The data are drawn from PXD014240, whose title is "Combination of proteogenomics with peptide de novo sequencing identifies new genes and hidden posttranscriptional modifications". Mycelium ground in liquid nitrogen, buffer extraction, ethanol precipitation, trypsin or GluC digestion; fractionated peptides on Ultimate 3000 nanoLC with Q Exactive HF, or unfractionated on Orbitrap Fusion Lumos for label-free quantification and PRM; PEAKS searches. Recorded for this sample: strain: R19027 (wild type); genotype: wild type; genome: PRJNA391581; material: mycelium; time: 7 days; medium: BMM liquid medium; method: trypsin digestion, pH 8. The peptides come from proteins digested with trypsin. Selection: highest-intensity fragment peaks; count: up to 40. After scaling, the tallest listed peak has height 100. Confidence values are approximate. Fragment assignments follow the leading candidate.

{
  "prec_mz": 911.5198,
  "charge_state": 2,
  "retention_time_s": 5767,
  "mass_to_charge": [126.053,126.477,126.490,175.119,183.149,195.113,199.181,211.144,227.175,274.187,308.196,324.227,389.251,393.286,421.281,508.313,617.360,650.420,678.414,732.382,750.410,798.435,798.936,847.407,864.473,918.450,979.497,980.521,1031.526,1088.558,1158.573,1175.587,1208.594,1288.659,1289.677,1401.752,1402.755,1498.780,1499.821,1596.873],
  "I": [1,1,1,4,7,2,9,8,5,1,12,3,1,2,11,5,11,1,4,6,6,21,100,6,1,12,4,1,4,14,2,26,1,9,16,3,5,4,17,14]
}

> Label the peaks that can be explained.
ion	m/z
y_1	175.119
y_3	389.251
y_5	617.360
y_6	732.382
y_7	847.407
y_8	918.450
y_9	1031.526
y_10	1088.558
y_11	1175.587
y_12	1288.659
y_13	1401.752
y_15²⁺	798.435
b_2	227.175
b_3	324.227
b_4	421.281
y_11-NH3	1158.573
a_2	199.181
a_4	393.286
internal IP-CO	183.149
internal PP	195.113
internal IP	211.144
internal IPP	308.196
internal PPILS	508.313
y_13 13C	1402.755

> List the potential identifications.
IIPPILSGLADDVETIR, probability 0.99

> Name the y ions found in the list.
y1, y3, y5, y6, y7, y8, y9, y10, y11, y12, y13 and y15.

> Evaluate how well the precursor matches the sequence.
The expected m/z is 911.5197, making the error +0.2 ppm.